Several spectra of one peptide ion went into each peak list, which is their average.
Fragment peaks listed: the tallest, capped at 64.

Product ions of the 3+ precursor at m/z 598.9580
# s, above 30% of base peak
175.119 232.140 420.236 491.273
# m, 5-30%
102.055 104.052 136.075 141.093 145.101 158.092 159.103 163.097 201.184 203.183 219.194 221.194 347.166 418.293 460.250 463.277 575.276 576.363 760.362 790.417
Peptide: (itraq8)-DAIEGMNGQDLDGR
Match probability: 99%
Modified residues: an iTRAQ 8-plex tag on the N-terminus
Molecular formula: C65[13C]7H119N22[15N]O28S
Share of listed intensity explained: 74%
Cleavages seen: 9 of 13
Source protein: Glycine-rich RNA-binding protein 7 (RBG7, Q03250)
Location: 64-77
Taxon: Arabidopsis thaliana
Order taken from the database: I3-G5, M6-N7, G8-Q9
Fragment matches: y1 (175.12), y2 (232.14), y3 (347.17), y4 (460.25), y5 (575.28), y7 (760.36), b1 (420.24), b2 (491.27), b5 (790.42), y1-NH3 (158.09), a2 (463.28), a3 (576.36), Imm-E (102.06), Imm-M (104.05)

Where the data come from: Sampled organism(s): Arabidopsis thaliana. Fragmentation by HCD.